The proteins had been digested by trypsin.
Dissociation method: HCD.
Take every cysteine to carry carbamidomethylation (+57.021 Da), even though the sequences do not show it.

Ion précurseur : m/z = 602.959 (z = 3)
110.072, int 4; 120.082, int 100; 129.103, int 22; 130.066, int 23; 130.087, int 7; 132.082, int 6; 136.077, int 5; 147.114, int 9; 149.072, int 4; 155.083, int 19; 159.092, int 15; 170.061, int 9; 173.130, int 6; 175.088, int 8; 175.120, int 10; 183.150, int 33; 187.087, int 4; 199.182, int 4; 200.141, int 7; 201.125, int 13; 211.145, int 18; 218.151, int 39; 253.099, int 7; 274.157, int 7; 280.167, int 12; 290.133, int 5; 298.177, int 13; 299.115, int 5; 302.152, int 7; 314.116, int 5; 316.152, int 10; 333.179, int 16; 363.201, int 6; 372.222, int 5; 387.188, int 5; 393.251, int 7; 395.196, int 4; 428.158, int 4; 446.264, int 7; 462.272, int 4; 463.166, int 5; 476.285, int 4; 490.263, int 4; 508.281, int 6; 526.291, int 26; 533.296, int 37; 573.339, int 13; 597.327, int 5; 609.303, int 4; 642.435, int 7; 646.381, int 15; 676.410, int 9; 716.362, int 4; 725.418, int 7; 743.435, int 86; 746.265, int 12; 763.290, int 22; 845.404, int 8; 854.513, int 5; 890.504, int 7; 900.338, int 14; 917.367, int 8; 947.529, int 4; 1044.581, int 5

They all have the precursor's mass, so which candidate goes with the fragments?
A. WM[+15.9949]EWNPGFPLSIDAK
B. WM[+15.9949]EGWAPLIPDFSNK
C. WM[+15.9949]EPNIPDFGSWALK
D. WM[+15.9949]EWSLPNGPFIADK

Answer: A (WM[+15.9949]EWNPGFPLSIDAK).

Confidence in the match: secure, 99%
Peak identities:
147.114  y1
218.151  y2
333.179  y3
446.264  y4
533.296  y5
646.381  y6
743.435  y7
372.222  y7 2+
890.504  y8
947.529  y9
1044.581  y10
463.166  b3
763.290  b5
917.367  b7
129.103  y1-H2O
130.087  y1-NH3
200.141  y2-H2O
201.125  y2-NH3
316.152  y3-NH3
725.418  y7-H2O
746.265  b5-NH3
900.338  b7-NH3
155.083  internal-PG
183.150  internal-PL-CO
211.145  internal-PL
280.167  internal-PLS-H2O
298.177  internal-PLS
302.152  internal-PGF
387.188  internal-SIDA
526.291  internal-PLSID
597.327  internal-PLSIDA
120.082  immonium F
159.092  immonium W